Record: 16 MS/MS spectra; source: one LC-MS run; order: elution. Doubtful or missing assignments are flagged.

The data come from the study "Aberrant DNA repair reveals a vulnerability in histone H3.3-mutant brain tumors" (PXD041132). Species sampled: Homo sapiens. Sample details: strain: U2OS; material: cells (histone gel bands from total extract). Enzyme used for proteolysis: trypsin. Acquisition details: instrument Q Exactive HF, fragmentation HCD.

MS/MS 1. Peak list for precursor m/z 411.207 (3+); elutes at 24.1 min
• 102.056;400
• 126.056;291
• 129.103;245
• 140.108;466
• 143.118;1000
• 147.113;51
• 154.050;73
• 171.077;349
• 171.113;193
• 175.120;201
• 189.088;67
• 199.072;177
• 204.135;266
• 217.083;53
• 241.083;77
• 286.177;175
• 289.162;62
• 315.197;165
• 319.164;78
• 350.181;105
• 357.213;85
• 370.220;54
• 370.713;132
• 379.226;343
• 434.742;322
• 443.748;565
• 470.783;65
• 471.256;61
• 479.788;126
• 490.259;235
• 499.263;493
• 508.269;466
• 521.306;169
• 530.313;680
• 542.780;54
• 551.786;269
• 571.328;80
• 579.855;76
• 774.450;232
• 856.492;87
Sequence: ESEEQK[Propionyl]RNR
Confidence in the match: 90%
Peak labels:
- a1, 102.056
- y1, 175.120
- a2, 189.088
- b2-H2O, 199.072
- b2, 217.083
- y2, 289.162
- y4++, 315.197
- y5-NH3++, 370.713
- y5++, 379.226
- y6-H2O++, 434.742
- y6++, 443.748
- y7-H2O++, 499.263
- y7++, 508.269
- y8-H2O++, 542.780
- y8++, 551.786

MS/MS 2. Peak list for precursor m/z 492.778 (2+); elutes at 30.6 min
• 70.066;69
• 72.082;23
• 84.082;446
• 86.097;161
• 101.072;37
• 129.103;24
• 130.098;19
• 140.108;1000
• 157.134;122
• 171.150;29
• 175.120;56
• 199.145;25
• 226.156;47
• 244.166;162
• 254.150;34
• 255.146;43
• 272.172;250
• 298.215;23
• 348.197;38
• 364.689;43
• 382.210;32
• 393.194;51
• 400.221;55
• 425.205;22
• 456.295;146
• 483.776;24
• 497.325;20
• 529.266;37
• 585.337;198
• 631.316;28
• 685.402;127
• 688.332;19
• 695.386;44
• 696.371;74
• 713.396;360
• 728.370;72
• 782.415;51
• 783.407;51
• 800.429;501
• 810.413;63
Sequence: K[Propionyl]SQEK[Propionyl]PR
Confidence in the match: 75%
Next best: [Propionyl]-KSQEK[Propionyl]PR - 15%
Same sequence; the site is what is uncertain.
Peak labels, taking the likeliest candidate:
- imm P, 70.066
- imm Q, 101.072
- a1, 157.134
- y1, 175.120
- a2, 244.166
- b2-H2O, 254.150
- y2-NH3, 255.146
- y2, 272.172
- y5-H2O++, 348.197
- b3-H2O, 382.210
- b3, 400.221
- y3, 456.295
- prec-H2O++, 483.776
- b4, 529.266
- y4, 585.337
- y5-NH3, 696.371
- y6-H2O, 782.415
- y6-NH3, 783.407
- y6, 800.429

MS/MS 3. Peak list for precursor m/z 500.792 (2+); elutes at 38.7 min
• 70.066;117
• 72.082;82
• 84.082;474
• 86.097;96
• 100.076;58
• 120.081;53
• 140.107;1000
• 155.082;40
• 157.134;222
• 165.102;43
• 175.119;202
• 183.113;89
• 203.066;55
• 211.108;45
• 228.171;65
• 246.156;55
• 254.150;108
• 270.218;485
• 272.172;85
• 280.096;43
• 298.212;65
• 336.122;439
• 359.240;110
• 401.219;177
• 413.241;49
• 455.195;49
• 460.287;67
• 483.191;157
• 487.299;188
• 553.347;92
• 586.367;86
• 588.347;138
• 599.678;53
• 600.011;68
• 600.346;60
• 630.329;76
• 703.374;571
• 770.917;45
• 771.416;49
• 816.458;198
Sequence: K[Propionyl]LDQTIAR
Confidence in the match: 85%
Peak labels:
- imm L/I, 86.097
- a1, 157.134
- y1, 175.119
- y2, 246.156
- a2, 270.218
- b2, 298.212
- y3, 359.240
- b3, 413.241
- y4, 460.287
- y5, 588.347
- y6, 703.374
- y7, 816.458

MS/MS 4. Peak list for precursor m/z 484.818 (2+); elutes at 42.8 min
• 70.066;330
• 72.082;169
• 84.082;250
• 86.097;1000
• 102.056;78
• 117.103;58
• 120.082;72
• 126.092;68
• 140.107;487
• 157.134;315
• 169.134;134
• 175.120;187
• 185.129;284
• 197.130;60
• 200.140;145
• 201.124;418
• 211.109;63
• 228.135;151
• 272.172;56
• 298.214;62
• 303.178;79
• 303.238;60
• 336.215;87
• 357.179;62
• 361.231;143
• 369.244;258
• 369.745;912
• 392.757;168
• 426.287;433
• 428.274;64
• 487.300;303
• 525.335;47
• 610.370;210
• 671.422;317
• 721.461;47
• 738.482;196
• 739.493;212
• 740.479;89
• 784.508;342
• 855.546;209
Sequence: IALK[Propionyl]K[Propionyl]QR
Confidence in the match: 90%
Peak labels:
- imm L/I, 86.097
- a2, 157.134
- y1, 175.120
- b2, 185.129
- b3, 298.214
- y2, 303.178
- y4++, 336.215
- y5++, 392.757
- y6++, 428.274
- y3, 487.300
- y4, 671.422
- y5, 784.508
- y6, 855.546

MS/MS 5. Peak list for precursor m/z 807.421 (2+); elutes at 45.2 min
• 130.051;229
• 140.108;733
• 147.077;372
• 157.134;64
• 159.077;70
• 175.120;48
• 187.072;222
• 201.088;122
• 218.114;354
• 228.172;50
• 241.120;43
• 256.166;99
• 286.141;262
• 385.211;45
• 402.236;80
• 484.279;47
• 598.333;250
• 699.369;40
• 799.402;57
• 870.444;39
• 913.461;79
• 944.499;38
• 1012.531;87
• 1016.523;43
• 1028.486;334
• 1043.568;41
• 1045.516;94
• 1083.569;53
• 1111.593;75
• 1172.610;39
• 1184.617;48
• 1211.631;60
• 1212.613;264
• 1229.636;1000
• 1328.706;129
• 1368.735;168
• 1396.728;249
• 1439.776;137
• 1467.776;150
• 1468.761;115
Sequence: DAVVGRPSMDK[Propionyl]K[Propionyl]AQ
Confidence in the match: 90%
Peak labels:
- y1-NH3, 130.051
- y1, 147.077
- a2, 159.077
- b2, 187.072
- y2-NH3, 201.088
- y2, 218.114
- internal K[Propionyl]A-CO, 228.172
- internal K[Propionyl]A, 256.166
- b3, 286.141
- b4, 385.211
- y3, 402.236
- internal DK[Propionyl]K[Propionyl], 484.279
- b6, 598.333
- internal PSMDK[Propionyl]K[Propionyl], 799.402
- b9, 913.461
- b10, 1028.486
- y9, 1172.610
- a11, 1184.617
- y10-H2O, 1211.631
- b11, 1212.613
- y10, 1229.636
- y11, 1328.706
- a12, 1368.735
- b12, 1396.728
- a13, 1439.776
- b13, 1467.776

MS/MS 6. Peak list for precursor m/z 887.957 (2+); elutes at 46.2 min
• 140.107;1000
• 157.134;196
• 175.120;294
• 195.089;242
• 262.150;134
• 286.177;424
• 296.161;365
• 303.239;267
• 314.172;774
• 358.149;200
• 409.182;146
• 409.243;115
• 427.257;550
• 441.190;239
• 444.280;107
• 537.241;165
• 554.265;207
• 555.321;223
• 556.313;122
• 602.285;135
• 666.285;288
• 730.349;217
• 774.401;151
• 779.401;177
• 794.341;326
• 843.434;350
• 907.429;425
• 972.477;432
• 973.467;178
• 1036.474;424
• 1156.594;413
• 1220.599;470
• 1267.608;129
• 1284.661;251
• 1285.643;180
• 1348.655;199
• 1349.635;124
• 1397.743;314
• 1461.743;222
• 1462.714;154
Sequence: [Propionyl]-KELQK[Propionyl]ELQEQM[Oxidation]SR
Confidence in the match: 55%
Next best: K[Propionyl]ELQK[Propionyl]ELQEQM[Oxidation]SR - 35%
Same sequence; the site is what is uncertain.
Peak labels, taking the likeliest candidate:
- a1, 157.134
- y1, 175.120
- y2, 262.150
- a2, 286.177
- b2-H2O, 296.161
- b2, 314.172
- y3, 409.182
- b3-H2O, 409.243
- b3, 427.257
- y4, 537.241
- b4, 555.321
- y9-NH3++, 602.285
- y5, 666.285
- y6-CH4SO, 730.349
- y6, 794.341
- y7-CH4SO, 843.434
- y7, 907.429
- y8-CH4SO, 972.477
- y8, 1036.474
- y9-CH4SO, 1156.594
- y9, 1220.599
- y10-CH4SO, 1284.661
- y10, 1348.655
- y11-CH4SO, 1397.743
- y11, 1461.743

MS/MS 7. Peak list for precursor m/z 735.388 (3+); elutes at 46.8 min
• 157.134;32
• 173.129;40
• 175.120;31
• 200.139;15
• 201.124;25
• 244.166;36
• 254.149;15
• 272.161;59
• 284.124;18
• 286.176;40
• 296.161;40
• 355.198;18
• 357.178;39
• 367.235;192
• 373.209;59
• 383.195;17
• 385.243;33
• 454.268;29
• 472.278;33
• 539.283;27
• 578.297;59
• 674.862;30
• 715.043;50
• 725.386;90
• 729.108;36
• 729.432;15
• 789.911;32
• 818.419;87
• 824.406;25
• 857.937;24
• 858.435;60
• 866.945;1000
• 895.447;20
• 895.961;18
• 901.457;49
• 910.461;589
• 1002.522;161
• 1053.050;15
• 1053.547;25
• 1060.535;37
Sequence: VTK[Propionyl]SPGETSK[Propionyl]PRPFAGGGYR
Confidence in the match: 90%
Peak labels:
- a2, 173.129
- y1, 175.120
- b2, 201.124
- internal K[Propionyl]S-CO, 244.166
- internal K[Propionyl]S-H2O, 254.149
- internal K[Propionyl]S, 272.161
- internal PGE, 284.124
- internal TK[Propionyl], 286.176
- internal TK[Propionyl]S-H2O, 355.198
- b3-H2O, 367.235
- internal TK[Propionyl]S, 373.209
- b3, 385.243
- b4-H2O, 454.268
- b4, 472.278
- y10++, 539.283
- y12++, 674.862
- y13++, 725.386
- y14++, 789.911
- y15++, 818.419
- y8, 824.406
- y16-H2O++, 857.937
- y16-NH3++, 858.435
- y16++, 866.945
- y17-H2O++, 901.457
- y17++, 910.461
- y18++, 1002.522
- y19++, 1053.050
- y19++ 13C, 1053.547
- y10-NH3, 1060.535

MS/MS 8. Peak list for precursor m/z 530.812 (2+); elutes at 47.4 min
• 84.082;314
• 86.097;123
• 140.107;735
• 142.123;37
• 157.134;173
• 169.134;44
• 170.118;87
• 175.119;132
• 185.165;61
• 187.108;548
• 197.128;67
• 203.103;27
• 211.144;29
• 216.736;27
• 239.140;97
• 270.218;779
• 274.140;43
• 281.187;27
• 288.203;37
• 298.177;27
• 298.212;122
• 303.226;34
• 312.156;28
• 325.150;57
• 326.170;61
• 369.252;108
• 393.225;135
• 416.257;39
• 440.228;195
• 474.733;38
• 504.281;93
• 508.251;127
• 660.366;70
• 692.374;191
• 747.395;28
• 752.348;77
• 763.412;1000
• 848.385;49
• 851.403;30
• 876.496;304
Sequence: K[Propionyl]LAK[Propionyl]DFAR
Confidence in the match: 90%
Peak labels:
- imm L/I, 86.097
- a1, 157.134
- y1, 175.119
- a2, 270.218
- b2-NH3, 281.187
- b2, 298.212
- b3, 369.252
- y3, 393.225
- y4, 508.251
- y5, 692.374
- y6, 763.412
- y7, 876.496

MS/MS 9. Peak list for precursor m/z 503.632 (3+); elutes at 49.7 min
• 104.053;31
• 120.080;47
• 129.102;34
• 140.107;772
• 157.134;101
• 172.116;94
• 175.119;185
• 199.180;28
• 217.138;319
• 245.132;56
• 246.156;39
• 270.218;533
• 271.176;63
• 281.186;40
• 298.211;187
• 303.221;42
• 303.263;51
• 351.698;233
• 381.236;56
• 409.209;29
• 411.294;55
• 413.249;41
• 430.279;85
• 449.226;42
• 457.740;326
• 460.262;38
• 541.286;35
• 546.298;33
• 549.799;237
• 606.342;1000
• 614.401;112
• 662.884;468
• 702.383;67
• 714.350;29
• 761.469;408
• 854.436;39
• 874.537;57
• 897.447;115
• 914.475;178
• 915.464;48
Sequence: K[Propionyl]LLK[Propionyl]PDIERER
Confidence in the match: 85%
Peak labels:
- a1, 157.134
- y1, 175.119
- a2, 270.218
- b2-NH3, 281.186
- b2, 298.211
- y5++, 351.698
- y6++, 409.209
- b3, 411.294
- y7-NH3++, 449.226
- y7++, 457.740
- y3, 460.262
- y8-NH3++, 541.286
- y8++, 549.799
- y9++, 606.342
- y10++, 662.884
- y5, 702.383
- y7-NH3, 897.447
- y7, 914.475

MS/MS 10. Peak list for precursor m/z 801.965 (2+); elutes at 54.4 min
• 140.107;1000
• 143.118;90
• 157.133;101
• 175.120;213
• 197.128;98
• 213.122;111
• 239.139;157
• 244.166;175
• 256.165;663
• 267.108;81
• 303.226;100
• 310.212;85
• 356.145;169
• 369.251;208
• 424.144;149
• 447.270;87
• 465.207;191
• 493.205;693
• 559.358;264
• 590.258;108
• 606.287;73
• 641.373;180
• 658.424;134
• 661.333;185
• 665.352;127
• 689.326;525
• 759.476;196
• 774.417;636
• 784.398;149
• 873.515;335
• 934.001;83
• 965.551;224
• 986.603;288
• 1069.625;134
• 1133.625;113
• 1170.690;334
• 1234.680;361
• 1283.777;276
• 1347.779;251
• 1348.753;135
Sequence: AK[Propionyl]LTM[Oxidation]LNTVSK[Propionyl]IR
Confidence in the match: 90%
Peak labels:
- y1, 175.120
- b2-NH3, 239.139
- b2, 256.165
- b3, 369.251
- y4, 559.358
- y5, 658.424
- y6, 759.476
- y7, 873.515
- y8, 986.603
- y9, 1133.625
- y10-CH4SO, 1170.690
- y10, 1234.680
- y11-CH4SO, 1283.777
- y11, 1347.779

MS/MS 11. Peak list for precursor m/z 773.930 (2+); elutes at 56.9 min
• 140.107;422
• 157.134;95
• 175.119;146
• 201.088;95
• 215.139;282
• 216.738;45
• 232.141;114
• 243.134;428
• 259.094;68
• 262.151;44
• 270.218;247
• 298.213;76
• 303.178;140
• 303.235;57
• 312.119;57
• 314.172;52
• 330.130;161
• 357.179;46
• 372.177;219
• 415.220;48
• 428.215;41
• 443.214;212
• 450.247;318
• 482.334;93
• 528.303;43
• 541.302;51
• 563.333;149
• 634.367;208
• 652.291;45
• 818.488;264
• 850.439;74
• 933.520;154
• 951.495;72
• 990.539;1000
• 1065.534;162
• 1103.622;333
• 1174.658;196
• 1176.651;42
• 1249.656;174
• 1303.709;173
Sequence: K[Propionyl]LK[Propionyl]NTAEQFLSR
Confidence in the match: 85%
Peak labels:
- a1, 157.134
- y1, 175.119
- y2, 262.151
- a2, 270.218
- b2, 298.213
- b3, 482.334
- y7, 850.439
- y8, 951.495
- y9, 1065.534
- y10, 1249.656

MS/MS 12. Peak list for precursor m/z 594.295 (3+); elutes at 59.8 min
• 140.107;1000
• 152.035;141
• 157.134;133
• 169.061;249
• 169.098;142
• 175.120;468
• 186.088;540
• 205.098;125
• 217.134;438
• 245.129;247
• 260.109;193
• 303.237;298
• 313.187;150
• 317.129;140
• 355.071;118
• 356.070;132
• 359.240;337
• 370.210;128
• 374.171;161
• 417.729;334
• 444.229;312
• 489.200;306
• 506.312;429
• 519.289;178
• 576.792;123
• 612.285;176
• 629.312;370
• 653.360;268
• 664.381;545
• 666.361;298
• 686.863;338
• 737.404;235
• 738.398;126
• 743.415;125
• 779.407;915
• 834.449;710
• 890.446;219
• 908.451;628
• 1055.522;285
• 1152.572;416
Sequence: GQMQK[Propionyl]PFEDASFALR
Confidence in the match: 90%
Peak labels:
- b2-NH3, 169.061
- y1, 175.120
- b2, 186.088
- internal PF-CO, 217.134
- internal PF, 245.129
- internal QM, 260.109
- internal QK[Propionyl], 313.187
- b3, 317.129
- y3, 359.240
- internal PFE, 374.171
- internal MQK[Propionyl], 444.229
- internal PFED, 489.200
- y4, 506.312
- y10++, 576.792
- b5-NH3, 612.285
- b5, 629.312
- y6, 664.381
- y7, 779.407
- y8-H2O, 890.446
- y8, 908.451
- y9, 1055.522
- y10, 1152.572

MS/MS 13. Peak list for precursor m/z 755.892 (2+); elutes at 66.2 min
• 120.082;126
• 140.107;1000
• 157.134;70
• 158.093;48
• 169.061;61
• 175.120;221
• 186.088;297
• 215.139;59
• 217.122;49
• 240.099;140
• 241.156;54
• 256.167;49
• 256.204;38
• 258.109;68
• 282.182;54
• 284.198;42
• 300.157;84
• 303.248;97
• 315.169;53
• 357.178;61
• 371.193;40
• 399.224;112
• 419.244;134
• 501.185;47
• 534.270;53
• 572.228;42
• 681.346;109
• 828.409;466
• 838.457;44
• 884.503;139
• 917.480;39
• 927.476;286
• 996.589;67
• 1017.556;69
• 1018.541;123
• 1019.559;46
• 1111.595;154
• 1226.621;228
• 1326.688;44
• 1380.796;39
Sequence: ANVDK[Propionyl]VFFDLMR
Confidence in the match: 90%
Peak labels:
- imm F, 120.082
- a2, 158.093
- b2-NH3, 169.061
- y1, 175.120
- b2, 186.088
- internal K[Propionyl]V-CO, 256.204
- internal K[Propionyl]V, 284.198
- internal DK[Propionyl], 300.157
- internal VDK[Propionyl], 399.224
- y3, 419.244
- y4, 534.270
- y5, 681.346
- y6, 828.409
- y7, 927.476
- y8, 1111.595
- y9, 1226.621

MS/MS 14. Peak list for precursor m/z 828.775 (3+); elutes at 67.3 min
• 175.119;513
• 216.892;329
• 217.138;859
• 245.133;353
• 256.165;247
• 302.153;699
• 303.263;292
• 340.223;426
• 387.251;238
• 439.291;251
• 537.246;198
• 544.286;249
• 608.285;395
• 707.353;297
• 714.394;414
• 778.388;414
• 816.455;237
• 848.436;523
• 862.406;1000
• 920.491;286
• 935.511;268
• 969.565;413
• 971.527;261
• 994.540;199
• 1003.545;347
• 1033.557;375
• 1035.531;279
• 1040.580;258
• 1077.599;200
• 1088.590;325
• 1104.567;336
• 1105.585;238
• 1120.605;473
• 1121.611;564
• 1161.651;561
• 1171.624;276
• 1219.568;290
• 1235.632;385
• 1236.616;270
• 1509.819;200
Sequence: LMGLEALK[Propionyl]SHIMAAK[Propionyl]AVANTM[Oxidation]R
Confidence in the match: 90%
Peak labels:
- y1, 175.119
- a2, 217.138
- b2, 245.133
- internal AK[Propionyl], 256.165
- b3, 302.153
- y4, 537.246
- b5, 544.286
- y5, 608.285
- y6, 707.353
- y7-CH4SO, 714.394
- y7, 778.388
- y16++, 935.511
- y9, 1033.557
- y20++, 1120.605
- y11-CH4SO, 1171.624
- y11, 1235.632

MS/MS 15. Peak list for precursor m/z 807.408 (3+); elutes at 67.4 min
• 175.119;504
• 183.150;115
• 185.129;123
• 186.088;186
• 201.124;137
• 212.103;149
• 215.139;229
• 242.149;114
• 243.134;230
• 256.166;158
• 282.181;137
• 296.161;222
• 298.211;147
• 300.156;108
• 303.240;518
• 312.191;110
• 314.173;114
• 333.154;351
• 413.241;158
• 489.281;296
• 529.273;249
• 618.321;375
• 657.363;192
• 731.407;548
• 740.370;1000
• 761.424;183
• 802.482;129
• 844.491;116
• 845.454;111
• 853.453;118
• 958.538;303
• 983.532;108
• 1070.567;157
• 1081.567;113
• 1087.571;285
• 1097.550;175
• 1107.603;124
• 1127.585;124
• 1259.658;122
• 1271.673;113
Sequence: NAFLESELDEK[Propionyl]ENLLESVQR at M+1
Confidence in the match: 90%
Peak labels:
- y1, 175.119
- b2, 186.088
- b3, 333.154
- y4, 489.281
- y5, 618.321
- y6, 731.407
- y7, 844.491
- y8, 958.538
- y9, 1087.571

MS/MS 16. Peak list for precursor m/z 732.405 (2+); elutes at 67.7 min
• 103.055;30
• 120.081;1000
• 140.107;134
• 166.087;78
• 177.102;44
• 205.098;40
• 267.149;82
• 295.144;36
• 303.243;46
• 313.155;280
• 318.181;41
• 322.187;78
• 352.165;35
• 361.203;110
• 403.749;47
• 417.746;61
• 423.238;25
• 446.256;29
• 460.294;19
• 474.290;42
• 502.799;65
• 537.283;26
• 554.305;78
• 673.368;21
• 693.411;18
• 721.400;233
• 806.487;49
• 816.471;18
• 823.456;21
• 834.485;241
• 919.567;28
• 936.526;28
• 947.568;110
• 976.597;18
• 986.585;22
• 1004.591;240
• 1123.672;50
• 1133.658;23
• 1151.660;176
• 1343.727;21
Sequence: K[Propionyl]HTGGK[Propionyl]ILGFFF
Confidence in the match: 65%
Next best: [Propionyl]-KHTGGK[Propionyl]ILGFFF - 20%
Same sequence; the site is what is uncertain.
Peak labels, taking the likeliest candidate:
- imm F, 120.081
- y1, 166.087
- internal GF-CO, 177.102
- internal GF, 205.098
- y2-H2O, 295.144
- y2, 313.155
- internal LGF, 318.181
- b2, 322.187
- internal GFF, 352.165
- b6++, 361.203
- b7++, 417.746
- b3, 423.238
- b8++, 474.290
- b9++, 502.799
- b5, 537.283
- b6, 721.400
- a7, 806.487
- b7-H2O, 816.471
- b7, 834.485
- b8, 947.568
- a9, 976.597
- b9-H2O, 986.585
- b9, 1004.591
- a10, 1123.672
- b10-H2O, 1133.658
- b10, 1151.660